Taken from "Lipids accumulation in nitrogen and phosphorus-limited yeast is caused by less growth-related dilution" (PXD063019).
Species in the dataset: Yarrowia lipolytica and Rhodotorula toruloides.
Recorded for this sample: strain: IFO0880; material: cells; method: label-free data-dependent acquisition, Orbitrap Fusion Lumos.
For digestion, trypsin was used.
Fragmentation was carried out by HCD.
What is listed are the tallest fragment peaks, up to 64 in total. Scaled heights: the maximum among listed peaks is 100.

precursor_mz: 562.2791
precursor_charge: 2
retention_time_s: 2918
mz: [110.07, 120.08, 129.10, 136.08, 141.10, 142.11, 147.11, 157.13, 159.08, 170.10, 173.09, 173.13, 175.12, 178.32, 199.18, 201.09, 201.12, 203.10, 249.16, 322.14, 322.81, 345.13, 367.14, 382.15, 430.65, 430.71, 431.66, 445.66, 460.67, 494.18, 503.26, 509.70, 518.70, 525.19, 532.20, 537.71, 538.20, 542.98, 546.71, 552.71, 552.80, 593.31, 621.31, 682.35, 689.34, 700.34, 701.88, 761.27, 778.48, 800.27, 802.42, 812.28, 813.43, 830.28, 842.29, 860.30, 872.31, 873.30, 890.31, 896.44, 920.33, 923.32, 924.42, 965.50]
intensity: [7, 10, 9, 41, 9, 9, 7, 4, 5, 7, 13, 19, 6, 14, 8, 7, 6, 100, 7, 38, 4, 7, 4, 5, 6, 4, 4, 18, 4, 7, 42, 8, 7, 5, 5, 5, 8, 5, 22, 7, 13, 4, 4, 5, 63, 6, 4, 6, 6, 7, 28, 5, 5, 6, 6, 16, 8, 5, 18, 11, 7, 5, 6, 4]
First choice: TGYLWGSSPR
Certainty: very strong
Mods: none | Molecular formula: C51H74N14O15 | Theoretical neutral mass: 1122.5458 Da | Mass error: -1.9 ppm | Explained intensity: 31% | Protein match: BY PROTMAP: gi|647396983|emb|CDR39750.1| RHTO0S04e08636g1_1 [Rhodosporidium toruloides] (FGENESH: predicted gene_1.346, A0A0K3C7N1) | Protein positions: 525-534 | Protein's organism: Rhodotorula toruloides | Neutral mass: 1122.544 Da | Stretches of unproven order: T1-G2, G6-P9
Assignments: 136.08: imm Y | 159.08: b2 | 175.12: y1 | 322.14: b3 | 503.26: y5 | 593.31: a5 | 621.31: b5 | 689.34: y6 | 802.42: y7